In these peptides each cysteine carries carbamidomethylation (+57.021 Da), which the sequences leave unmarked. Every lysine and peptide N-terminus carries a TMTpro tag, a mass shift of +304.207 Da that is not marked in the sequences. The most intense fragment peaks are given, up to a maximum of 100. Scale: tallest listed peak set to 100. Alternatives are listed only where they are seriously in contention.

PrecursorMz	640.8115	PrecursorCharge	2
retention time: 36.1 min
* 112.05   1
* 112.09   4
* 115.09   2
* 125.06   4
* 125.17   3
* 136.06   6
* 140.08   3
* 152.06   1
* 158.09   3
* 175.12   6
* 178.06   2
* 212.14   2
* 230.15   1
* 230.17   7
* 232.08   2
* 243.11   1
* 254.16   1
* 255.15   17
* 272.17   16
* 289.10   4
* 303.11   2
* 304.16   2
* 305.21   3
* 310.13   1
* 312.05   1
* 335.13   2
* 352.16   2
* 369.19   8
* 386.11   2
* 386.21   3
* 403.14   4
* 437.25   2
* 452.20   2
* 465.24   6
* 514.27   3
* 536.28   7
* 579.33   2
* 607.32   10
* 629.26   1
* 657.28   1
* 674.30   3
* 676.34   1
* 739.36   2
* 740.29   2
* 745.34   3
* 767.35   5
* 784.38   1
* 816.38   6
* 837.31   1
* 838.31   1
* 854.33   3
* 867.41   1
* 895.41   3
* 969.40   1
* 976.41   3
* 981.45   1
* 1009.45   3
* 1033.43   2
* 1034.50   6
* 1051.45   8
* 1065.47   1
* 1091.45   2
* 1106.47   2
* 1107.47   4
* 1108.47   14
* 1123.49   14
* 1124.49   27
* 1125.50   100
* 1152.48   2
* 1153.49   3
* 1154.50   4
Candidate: CAACQNPR
Probability correct: 0.99
Mods: only the fixed ones
Chemical formula: C44[13C]7H86N16[15N]2O16S2
Calculated mass: 1279.6086 Da
Precursor error: -0.1 ppm
Cleavages seen: 7 of 7
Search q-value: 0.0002
Source protein: E3 SUMO-protein ligase RanBP2 (RANBP2, P49792)
Position in protein: 1499-1506
Organism: Homo sapiens
Observed mass: 1279.608 Da
Assignments: 112.09 is R-17 immonium, 158.09 is y1-17, 175.12 is y1, 254.16 is y2-18, 255.15 is y2-17, 272.17 is y2, 303.11 is internal-AAC, 305.21 is cleaved tag, 369.19 is y3-17, 386.21 is y3, 403.14 is internal-CQN, 437.25 is a1, 465.24 is b1, 514.27 is y4, 536.28 is b2, 579.33 is a3, 607.32 is b3, 657.28 is y5-17, 674.30 is y5, 739.36 is a4, 745.34 is y6, 767.35 is b4, 816.38 is y7, 867.41 is a5, 895.41 is b5, 981.45 is a6, 1009.45 is b6

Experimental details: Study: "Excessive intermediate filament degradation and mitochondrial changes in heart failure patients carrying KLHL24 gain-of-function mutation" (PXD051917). The sample was sourced from Homo sapiens. The digestion used trypsin. MS instrument: Orbitrap Exploris 480 | fragmentation: HCD.